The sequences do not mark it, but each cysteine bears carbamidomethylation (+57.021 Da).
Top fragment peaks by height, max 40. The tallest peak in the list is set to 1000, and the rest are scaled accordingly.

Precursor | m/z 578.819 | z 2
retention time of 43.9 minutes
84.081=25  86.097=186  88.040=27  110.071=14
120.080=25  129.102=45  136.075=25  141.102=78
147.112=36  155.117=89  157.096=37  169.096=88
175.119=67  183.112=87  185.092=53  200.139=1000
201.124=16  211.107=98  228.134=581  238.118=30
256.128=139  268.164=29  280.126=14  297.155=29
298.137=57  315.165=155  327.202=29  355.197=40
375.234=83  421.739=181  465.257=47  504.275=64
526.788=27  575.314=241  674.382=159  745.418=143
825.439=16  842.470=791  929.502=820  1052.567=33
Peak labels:
86.097 imm. L/I
141.102 int PA-CO
157.096 int SP-CO
169.096 int PA
175.119 y1
183.112 int IS-H2O
185.092 int SP
200.139 a2
201.124 int IS
211.107 b2-NH3
228.134 b2
238.118 int SPA-H2O
256.128 int SPA
268.164 int PAV
297.155 b3-H2O
298.137 b3-NH3
315.165 b3
355.197 int SPAV
375.234 y3
421.739 y8^2+
465.257 y9^2+
504.275 y4
575.314 y5
674.382 y6
745.418 y7
825.439 y8-NH3
842.470 y8
929.502 y9
Putative peptide: NISPAVAESIR (99%)
Modified residues: none; Calculated mass: 1155.6248 Da; Matched intensity: 93%; Backbone bonds with an ion: 8 of 10; From protein: Triosephosphate isomerase (100114064, A0A7M7IUE0); Position in protein: 194-204; Order taken from the database: N1-I2, S9-I10

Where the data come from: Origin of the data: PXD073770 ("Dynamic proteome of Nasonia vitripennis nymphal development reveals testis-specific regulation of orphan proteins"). Source species: Nasonia vitripennis. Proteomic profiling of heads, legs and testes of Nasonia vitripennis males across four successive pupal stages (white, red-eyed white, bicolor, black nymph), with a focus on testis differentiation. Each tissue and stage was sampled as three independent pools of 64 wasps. enzyme=trypsin. What were the spectra measured on? Q Exactive HF.